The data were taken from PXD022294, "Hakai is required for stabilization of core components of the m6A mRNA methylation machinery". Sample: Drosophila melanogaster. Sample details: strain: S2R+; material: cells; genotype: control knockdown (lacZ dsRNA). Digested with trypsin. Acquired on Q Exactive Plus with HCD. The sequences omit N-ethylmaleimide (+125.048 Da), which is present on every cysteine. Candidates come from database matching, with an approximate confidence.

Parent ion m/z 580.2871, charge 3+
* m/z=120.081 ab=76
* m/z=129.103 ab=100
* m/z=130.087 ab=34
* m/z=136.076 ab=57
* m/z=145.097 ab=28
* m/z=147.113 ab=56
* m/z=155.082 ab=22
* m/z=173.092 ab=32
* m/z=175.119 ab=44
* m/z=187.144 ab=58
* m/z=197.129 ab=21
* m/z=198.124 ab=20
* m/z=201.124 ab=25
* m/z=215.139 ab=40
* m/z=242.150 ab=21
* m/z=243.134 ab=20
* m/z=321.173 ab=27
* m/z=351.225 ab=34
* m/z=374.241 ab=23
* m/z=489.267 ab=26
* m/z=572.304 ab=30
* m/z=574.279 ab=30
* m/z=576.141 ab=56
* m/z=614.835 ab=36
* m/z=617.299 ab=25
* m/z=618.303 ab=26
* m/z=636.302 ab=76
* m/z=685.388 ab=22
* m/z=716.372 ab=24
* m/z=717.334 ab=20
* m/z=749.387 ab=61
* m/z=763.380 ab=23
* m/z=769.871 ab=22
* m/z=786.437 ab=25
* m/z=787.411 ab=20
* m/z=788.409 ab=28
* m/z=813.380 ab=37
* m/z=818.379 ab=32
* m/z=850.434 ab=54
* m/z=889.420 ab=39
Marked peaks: y_1 +K 147.113, y_3 +NL 374.241, y_4 +D 489.267, y_5 +M(ox) 636.302, y_6 +L 749.387, y_7 +T 850.434, y_13(2+) 769.871, y_14(2+) +S 813.380, b_2 +LS 201.124, b_6 717.334, b_7 +T 818.379, b_8 +A 889.420, y_1-H2O 129.103, y_1-NH3 130.087, y_5-CH4SO 572.304, y_6-CH4SO 685.388, y_7-CH4SO 786.437, precursor-H2O(3+) 574.279
Proposed peptide: LSNRDMTATLM(ox)DNLK [0.99]
Modifications: oxidation on M11
Formula: C70H123N21O26S2
Bonds covered: 10 of 14
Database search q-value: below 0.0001
Species: Drosophila melanogaster
Neutral mass: 1737.839 Da
Order taken from the database: N3-M6, N13-L14